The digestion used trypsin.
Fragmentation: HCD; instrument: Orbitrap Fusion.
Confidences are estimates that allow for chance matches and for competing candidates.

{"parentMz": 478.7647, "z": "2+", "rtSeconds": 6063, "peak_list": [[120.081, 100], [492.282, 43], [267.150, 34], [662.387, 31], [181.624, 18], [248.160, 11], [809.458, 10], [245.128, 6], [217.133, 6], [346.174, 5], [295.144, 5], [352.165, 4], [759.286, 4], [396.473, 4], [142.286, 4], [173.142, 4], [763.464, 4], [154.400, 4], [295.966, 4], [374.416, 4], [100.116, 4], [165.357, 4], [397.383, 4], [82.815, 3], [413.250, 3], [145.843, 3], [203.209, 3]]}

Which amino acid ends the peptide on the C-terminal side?
Lysine (K).

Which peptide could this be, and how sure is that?
FFGLPFTK [near certain, 98%]

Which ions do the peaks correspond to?
Imm-F (120.08); PF-CO internal (217.13); PF internal (245.13); y2 (248.16); a2 (267.15); b2 (295.14); PFT internal (346.17); b3 (352.17); y4 (492.28); y6 (662.39); y7 (809.46)

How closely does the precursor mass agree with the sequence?
We calculate m/z 478.7656, so the error is -2.0 ppm.

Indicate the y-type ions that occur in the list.
y2, y4, y6 and y7.

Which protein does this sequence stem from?
Rhodanese-like domain-containing protein 9, chloroplastic (STR9, O48529), residues 115 to 122.